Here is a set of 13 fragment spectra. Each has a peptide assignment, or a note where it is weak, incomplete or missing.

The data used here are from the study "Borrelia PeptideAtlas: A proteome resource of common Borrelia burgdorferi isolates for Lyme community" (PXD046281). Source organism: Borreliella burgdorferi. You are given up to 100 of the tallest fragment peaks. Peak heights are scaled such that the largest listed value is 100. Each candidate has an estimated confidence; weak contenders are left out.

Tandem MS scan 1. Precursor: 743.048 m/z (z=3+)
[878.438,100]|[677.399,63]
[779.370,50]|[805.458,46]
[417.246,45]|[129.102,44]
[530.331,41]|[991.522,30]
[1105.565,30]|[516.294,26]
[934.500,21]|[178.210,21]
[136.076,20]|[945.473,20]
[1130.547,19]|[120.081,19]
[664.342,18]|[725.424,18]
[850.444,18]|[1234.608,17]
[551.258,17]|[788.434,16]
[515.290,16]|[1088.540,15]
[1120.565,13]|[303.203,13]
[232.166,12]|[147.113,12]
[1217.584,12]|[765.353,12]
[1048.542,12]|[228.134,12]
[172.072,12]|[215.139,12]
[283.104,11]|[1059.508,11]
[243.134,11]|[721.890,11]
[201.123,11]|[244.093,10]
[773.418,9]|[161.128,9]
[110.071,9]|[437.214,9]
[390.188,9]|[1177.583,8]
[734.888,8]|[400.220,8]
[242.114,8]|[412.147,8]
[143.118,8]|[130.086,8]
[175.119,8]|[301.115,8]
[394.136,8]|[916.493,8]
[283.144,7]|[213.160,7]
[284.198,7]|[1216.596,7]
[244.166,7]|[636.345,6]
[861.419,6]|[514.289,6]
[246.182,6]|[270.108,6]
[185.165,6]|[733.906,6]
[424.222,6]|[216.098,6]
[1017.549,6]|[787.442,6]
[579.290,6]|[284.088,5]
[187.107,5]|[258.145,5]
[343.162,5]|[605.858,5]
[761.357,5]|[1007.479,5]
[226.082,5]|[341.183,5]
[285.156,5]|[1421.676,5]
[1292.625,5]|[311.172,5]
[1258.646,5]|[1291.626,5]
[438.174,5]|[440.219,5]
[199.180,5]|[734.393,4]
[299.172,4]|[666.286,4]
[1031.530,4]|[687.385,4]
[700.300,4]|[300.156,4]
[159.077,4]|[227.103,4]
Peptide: [Acetyl]-SLKIS[Phospho]NLLQDIFSDNVGLK isolated at M+1, fairly high, 85%; alternatively [Acetyl]-SLKIS[Phospho]NLLQ[Deamidated]DIFSDNVGLK, very low, 5%
What each peak is (top candidate):
120.081 immonium F
129.102 y1-H2O
130.086 y1-NH3
147.113 y1
215.139 a2
243.134 b2
530.331 y5
765.353 b6
850.444 a7
861.419 b7-NH3
878.438 b7
991.522 b8
1216.596 b10-H2O
1217.584 b10-NH3
1234.608 b10

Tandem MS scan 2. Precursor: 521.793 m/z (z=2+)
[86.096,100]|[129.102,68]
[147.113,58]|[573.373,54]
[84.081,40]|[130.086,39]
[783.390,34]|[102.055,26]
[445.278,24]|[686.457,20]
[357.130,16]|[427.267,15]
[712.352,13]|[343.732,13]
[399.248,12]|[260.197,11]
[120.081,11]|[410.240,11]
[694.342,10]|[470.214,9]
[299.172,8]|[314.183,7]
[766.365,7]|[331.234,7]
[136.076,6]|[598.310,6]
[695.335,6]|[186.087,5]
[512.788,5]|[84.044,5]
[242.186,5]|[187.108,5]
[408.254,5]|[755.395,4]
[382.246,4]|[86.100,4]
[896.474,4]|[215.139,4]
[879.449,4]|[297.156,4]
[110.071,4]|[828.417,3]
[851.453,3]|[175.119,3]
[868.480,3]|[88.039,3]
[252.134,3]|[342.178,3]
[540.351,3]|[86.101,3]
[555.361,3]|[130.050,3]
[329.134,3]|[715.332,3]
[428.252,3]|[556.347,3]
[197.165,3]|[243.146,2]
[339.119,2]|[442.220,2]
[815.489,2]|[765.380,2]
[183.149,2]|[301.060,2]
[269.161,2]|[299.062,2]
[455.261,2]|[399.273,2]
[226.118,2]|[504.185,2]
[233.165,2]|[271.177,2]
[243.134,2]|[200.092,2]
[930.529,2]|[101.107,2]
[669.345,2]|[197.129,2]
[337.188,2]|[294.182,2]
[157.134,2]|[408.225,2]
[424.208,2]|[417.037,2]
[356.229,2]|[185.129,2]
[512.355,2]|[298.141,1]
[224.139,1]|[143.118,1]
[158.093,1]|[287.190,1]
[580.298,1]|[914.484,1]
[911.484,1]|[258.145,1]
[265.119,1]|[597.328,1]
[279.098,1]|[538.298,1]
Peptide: Y[Phospho]ILKANIK, low, 60%; alternatively Y[Phospho]ILKAINK, very low, 15%
What each peak is (top candidate):
84.081 immonium K-NH3
86.096 immonium L/I
101.107 immonium K
129.102 y1-H2O
130.086 y1-NH3
136.076 immonium Y
147.113 y1
158.093 int(AN-CO)
186.087 int(AN)
242.186 y2-H2O
260.197 y2
287.190 y5++
299.172 int(ANI)
314.183 int(KAN)
343.732 y6++
356.229 y3-H2O
427.267 y4-H2O
428.252 y4-NH3
445.278 y4
512.788 parent-H2O++
556.347 y5-NH3
573.373 y5
580.298 b4-H2O
598.310 b4
669.345 b5
686.457 y6
755.395 a6
765.380 b6-H2O
766.365 b6-NH3
783.390 b6
868.480 a7
879.449 b7-NH3
896.474 b7

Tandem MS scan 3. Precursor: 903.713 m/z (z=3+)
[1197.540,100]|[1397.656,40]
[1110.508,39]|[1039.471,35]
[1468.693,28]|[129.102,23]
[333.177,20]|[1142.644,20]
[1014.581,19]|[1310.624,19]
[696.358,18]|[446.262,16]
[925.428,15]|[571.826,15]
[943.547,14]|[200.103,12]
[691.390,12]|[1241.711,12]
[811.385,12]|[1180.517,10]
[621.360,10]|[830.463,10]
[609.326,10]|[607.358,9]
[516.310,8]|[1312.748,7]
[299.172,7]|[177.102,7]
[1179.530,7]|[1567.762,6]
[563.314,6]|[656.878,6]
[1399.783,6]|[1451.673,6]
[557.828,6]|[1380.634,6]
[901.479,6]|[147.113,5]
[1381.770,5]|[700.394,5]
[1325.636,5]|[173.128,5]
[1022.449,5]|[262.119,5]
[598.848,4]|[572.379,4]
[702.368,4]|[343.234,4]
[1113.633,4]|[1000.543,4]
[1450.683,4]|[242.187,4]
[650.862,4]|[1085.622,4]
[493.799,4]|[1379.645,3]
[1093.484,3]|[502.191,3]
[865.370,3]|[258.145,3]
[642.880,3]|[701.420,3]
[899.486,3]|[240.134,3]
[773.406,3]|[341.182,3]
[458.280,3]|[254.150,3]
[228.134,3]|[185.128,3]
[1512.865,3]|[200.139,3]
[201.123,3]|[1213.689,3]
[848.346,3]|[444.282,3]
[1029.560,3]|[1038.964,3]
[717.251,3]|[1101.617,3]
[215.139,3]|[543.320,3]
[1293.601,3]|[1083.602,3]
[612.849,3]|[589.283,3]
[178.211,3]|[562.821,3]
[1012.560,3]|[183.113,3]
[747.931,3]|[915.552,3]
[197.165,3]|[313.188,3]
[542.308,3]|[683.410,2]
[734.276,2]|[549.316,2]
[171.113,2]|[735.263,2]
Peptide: T[Phospho]T[Phospho]KEEIAQVAS[Phospho]ISANNDSYIGEK isolated at M+1, fairly high, 95%; alternatively T[Phospho]T[Phospho]KEEIAQ[Deamidated]VAS[Phospho]ISANNDSYIGEK, very low, 5%
What each peak is (top candidate):
129.102 y1-H2O
147.113 y1
171.113 int(VA)
173.128 int(IS-CO)
183.113 int(IS-H2O)
185.128 int(IA)
200.103 int(AQ)
200.139 int(QV-CO)
201.123 int(IS)
228.134 int(QV)
258.145 y2-H2O
299.172 int(AQV)
313.188 int(IAQ)
333.177 y3
446.262 y4
609.326 y5
696.358 y6
811.385 y7
925.428 y8
1022.449 y9-NH3
1039.471 y9
1093.484 y10-NH3
1110.508 y10
1179.530 y11-H2O
1180.517 y11-NH3
1197.540 y11
1293.601 y12-NH3
1310.624 y12
1379.645 y13-H3PO4
1380.634 y13-H3PO4 isotope
1450.683 y14-H3PO4
1451.673 y14-H3PO4 isotope

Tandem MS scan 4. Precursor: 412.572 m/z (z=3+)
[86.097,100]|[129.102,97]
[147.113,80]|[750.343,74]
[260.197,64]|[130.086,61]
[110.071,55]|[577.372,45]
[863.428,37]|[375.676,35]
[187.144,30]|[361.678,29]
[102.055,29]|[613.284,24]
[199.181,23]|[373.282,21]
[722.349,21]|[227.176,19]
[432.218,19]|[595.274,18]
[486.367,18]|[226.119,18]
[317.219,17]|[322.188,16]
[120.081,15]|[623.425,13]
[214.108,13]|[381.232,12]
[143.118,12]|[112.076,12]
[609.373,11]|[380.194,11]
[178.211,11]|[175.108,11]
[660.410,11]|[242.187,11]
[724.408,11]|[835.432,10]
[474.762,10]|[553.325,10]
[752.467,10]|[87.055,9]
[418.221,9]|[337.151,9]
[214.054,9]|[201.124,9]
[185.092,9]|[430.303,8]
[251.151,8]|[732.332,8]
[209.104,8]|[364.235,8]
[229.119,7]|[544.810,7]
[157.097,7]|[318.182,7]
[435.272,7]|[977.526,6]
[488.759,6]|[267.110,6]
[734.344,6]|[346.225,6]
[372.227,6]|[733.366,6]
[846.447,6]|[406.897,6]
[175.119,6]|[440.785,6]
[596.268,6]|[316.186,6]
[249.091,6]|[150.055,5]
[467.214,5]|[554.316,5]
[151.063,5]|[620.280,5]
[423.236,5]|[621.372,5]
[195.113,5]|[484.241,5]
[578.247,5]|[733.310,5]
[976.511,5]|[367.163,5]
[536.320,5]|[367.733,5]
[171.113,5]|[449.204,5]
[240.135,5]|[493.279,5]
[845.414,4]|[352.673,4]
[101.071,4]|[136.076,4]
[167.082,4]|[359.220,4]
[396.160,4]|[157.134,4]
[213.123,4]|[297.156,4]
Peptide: unidentified

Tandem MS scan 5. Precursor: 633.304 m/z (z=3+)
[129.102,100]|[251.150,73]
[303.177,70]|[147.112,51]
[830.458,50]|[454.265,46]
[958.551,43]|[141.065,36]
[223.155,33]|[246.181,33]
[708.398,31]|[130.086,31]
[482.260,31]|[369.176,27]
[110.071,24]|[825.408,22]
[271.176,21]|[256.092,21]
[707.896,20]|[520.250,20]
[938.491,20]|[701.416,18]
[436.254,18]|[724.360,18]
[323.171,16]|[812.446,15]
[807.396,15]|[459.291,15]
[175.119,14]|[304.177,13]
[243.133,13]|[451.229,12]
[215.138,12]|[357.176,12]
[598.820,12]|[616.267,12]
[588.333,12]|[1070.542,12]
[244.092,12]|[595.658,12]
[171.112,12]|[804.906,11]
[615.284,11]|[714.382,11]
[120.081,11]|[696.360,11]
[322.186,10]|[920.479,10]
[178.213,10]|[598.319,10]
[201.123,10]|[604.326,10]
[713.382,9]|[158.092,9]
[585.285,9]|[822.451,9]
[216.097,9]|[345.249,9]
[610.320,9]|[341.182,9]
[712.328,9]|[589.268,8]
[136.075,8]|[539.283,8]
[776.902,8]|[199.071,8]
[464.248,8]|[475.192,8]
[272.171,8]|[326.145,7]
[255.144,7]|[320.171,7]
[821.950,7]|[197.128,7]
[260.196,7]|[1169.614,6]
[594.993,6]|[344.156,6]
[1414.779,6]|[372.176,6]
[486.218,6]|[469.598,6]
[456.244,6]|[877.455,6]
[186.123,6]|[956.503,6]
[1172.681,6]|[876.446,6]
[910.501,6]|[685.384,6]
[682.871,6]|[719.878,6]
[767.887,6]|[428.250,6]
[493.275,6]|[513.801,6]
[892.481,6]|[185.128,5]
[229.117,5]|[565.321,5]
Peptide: unassigned

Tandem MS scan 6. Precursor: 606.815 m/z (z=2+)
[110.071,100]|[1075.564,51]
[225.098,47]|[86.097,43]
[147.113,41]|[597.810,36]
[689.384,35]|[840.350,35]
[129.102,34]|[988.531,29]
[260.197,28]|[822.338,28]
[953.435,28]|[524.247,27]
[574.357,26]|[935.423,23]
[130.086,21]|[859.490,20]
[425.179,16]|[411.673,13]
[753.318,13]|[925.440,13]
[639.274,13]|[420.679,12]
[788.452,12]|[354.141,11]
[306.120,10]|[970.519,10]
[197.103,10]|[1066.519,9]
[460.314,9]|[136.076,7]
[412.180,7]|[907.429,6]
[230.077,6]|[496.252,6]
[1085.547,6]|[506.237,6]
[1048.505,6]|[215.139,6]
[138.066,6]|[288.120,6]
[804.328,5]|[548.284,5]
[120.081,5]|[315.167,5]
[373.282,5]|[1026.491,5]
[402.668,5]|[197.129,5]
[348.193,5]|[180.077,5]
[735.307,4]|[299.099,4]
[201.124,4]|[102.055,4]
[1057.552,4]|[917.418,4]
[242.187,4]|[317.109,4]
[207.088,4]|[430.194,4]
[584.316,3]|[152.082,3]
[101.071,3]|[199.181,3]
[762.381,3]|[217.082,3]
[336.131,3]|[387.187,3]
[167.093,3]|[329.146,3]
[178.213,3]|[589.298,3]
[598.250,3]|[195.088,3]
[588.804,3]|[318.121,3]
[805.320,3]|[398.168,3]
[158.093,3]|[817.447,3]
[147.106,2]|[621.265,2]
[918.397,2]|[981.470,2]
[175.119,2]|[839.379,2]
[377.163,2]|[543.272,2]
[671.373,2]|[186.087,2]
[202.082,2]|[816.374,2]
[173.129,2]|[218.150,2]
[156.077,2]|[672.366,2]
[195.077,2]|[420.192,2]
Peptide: no confident match

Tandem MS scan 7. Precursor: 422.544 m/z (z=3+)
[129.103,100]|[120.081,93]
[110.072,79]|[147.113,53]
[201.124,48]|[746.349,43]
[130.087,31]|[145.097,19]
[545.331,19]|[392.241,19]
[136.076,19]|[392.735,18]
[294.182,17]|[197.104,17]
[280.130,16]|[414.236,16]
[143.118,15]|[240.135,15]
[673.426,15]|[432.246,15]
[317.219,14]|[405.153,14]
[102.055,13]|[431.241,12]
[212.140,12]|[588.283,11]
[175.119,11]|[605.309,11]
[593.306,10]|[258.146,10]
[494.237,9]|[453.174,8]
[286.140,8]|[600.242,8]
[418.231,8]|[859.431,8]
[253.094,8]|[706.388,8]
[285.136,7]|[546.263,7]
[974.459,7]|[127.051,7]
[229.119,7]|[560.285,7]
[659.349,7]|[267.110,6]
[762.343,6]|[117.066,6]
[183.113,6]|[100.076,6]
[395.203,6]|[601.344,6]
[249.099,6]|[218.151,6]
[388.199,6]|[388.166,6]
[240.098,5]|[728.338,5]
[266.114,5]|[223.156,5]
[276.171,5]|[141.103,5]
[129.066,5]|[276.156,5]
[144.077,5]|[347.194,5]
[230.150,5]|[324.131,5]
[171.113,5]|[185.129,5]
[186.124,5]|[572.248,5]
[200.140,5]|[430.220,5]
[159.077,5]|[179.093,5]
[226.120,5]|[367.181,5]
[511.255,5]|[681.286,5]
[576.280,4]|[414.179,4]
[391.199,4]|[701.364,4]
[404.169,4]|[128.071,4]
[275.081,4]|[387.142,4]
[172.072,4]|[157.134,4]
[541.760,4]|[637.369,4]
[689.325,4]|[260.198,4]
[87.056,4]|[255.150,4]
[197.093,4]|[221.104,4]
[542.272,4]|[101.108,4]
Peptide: YKDLY[Phospho]VSGLK, high, 98%
What each peak is:
101.108 immonium K
129.103 y1-H2O
130.087 y1-NH3
136.076 immonium Y
147.113 y1
260.198 y2
317.219 y3
430.220 y7++
728.338 y6-H2O
746.349 y6
859.431 y7
974.459 y8

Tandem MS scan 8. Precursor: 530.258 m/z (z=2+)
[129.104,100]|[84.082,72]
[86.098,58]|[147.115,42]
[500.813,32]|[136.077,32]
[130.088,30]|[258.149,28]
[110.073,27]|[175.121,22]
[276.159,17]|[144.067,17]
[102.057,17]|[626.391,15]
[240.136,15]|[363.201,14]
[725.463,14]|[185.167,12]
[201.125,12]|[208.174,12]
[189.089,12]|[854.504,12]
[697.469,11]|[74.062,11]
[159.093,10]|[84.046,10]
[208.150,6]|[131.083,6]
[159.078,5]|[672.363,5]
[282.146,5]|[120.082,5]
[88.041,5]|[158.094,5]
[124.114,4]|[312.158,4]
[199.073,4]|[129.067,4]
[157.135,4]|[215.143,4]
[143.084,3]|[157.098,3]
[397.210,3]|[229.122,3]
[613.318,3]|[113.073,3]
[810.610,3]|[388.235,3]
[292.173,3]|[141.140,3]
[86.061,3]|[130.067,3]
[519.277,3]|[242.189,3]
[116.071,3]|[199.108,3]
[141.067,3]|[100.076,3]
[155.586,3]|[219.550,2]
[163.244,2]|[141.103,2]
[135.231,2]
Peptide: not identified

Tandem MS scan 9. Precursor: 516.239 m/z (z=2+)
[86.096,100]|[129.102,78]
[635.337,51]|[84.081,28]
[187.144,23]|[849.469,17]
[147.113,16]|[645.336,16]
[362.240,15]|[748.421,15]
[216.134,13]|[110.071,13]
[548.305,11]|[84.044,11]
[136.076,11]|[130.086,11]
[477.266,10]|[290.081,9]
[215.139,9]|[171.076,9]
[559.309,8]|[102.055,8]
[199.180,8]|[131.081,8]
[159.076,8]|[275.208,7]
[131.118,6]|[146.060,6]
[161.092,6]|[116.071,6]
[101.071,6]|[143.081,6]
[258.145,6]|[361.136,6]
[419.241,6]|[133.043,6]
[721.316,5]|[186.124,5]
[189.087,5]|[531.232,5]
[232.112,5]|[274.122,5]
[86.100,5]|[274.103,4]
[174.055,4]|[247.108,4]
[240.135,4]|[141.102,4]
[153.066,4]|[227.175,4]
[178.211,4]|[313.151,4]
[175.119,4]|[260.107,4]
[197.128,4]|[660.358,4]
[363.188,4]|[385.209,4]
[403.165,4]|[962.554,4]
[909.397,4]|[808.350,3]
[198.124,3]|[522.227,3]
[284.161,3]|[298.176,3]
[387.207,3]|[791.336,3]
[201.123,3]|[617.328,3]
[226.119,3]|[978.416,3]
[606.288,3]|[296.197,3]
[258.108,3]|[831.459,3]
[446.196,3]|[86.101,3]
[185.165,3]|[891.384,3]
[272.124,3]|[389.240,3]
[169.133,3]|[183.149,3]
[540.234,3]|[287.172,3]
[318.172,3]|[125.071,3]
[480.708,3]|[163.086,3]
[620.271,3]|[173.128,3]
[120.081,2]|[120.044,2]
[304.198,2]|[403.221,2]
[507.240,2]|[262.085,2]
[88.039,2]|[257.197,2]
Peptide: KST[Phospho]SNSSIK, medium, 65%; alternatively KSTS[Phospho]NSSIK, very low, 20%; alternatively KS[Phospho]TSNSSIK, very low, 10%
What each peak is (top candidate):
84.081 immonium K-NH3
86.096 immonium L/I
129.102 y1-H2O
130.086 y1-NH3
147.113 y1
198.124 b2-H2O
216.134 b2
318.172 y6++
507.240 parent-H2O++
548.305 y5
617.328 y6-H2O
635.337 y6

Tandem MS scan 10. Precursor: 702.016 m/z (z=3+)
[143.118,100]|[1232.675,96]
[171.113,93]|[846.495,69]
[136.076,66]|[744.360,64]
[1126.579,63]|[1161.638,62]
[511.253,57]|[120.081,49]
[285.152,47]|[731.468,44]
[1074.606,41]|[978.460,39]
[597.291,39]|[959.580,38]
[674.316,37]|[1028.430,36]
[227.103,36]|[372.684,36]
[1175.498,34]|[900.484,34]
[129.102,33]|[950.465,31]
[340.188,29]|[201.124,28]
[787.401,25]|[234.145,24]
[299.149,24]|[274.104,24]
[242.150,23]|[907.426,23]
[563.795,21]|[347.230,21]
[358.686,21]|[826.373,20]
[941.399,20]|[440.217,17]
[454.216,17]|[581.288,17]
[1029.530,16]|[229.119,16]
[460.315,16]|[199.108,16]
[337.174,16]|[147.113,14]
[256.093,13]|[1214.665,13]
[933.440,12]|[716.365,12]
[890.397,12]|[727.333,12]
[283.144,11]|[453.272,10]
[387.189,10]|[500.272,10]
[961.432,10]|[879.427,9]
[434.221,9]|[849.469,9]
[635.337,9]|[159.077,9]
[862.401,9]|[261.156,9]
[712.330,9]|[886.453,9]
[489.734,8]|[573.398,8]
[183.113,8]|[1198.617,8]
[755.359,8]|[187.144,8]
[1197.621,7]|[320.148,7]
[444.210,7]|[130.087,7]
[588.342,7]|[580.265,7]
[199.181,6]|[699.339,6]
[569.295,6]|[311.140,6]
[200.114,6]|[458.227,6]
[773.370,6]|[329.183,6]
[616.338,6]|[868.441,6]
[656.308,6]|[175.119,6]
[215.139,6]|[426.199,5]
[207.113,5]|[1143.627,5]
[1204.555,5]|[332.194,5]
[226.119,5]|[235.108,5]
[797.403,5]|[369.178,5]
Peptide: no confident match

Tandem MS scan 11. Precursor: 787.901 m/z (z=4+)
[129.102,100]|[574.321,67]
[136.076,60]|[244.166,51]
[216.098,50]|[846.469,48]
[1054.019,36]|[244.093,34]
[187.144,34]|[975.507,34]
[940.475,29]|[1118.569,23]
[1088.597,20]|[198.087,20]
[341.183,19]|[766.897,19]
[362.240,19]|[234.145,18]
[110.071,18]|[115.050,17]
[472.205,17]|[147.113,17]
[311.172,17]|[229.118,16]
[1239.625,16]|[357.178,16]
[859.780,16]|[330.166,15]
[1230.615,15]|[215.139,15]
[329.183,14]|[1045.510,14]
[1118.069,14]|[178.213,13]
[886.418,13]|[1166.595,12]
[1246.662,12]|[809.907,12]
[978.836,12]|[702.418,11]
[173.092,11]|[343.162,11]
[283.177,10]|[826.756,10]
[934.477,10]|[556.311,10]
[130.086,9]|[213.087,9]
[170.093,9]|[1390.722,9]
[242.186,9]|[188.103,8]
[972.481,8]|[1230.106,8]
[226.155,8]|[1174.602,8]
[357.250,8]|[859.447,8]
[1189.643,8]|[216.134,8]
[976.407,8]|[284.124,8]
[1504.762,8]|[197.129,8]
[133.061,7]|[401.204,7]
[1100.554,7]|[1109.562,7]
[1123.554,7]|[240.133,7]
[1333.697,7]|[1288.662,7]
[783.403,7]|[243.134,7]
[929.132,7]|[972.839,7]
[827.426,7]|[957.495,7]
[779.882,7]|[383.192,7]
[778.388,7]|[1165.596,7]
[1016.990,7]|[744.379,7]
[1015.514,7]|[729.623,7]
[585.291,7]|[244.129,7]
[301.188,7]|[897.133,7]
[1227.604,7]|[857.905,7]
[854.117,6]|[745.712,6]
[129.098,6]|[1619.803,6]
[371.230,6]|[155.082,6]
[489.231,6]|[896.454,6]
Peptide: unknown

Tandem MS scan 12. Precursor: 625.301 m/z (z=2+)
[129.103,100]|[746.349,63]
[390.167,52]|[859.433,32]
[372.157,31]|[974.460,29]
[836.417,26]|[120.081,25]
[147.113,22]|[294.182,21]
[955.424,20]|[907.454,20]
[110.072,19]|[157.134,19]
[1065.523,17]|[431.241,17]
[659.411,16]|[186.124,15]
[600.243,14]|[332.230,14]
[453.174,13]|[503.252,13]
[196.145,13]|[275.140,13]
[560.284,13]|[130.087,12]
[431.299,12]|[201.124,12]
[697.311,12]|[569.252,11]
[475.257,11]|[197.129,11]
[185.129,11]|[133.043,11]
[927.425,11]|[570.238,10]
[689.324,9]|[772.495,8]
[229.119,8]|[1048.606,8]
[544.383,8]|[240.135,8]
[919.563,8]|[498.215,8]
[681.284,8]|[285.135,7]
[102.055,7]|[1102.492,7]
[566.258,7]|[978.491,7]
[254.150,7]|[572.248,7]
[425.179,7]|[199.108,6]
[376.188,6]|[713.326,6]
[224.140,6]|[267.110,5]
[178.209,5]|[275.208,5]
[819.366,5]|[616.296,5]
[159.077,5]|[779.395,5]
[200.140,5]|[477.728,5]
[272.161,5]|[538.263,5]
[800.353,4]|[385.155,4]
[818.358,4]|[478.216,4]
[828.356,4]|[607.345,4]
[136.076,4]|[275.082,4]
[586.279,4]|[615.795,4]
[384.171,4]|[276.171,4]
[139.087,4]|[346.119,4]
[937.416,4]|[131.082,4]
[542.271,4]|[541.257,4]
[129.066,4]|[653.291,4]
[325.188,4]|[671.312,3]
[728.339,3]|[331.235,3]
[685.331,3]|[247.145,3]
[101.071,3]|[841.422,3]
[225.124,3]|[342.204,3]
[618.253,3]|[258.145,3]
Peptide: unassigned

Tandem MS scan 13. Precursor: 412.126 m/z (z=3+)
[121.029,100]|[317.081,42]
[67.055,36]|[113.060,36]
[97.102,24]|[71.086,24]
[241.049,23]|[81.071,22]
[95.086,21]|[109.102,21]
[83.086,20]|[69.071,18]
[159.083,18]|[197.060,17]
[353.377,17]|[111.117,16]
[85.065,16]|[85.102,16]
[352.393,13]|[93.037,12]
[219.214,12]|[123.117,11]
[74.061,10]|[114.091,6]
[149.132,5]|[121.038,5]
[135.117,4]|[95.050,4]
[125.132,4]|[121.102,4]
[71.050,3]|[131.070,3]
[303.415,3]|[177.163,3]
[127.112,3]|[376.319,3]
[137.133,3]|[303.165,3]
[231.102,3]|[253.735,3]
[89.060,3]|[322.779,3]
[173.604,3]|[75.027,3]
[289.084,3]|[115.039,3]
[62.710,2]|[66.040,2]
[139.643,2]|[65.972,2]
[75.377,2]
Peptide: no reliable match